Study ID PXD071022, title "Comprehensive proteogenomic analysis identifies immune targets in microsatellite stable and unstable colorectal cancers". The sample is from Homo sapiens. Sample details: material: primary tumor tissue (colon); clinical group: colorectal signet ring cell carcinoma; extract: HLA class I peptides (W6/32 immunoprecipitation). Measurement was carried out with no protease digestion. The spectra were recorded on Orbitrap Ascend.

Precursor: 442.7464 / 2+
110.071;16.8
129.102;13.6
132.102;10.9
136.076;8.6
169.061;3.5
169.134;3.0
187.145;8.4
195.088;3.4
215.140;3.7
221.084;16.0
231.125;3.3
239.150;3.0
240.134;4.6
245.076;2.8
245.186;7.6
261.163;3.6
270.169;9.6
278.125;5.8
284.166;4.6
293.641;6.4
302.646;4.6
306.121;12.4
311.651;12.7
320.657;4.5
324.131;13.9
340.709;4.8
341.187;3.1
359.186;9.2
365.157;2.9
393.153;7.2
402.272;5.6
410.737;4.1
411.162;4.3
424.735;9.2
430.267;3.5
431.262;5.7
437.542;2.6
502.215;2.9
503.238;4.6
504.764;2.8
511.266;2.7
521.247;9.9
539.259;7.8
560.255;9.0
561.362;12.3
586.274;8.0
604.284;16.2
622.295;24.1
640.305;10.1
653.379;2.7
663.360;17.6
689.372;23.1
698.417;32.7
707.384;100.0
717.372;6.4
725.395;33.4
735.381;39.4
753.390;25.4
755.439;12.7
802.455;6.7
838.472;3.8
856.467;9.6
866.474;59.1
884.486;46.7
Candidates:
1) EGHSKTIL, probability 99%
Mods: none | Molecular formula: C38H65N11O13 | Calculated monoisotopic mass: 883.4763 Da | Matched intensity: 46% | Bonds covered: 7 of 7 | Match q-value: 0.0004
Fragment matches:
y1	132.102
y2	245.186
y5	561.362
y6	698.417
y7	755.439
b3	324.131
b4	411.162
b5	539.259
b6	640.305
b6 2+	320.657
b7	753.390
y6-H2O 2+	340.709
b2-H2O	169.061
b3-H2O	306.121
b4-H2O	393.153
b5-H2O	521.247
b6-H2O	622.295
b6-H2O 2+	311.651
b7-H2O	735.381
a5	511.266
a7	725.395
prec	884.486
int(SKTI)	430.267
immonium H	110.071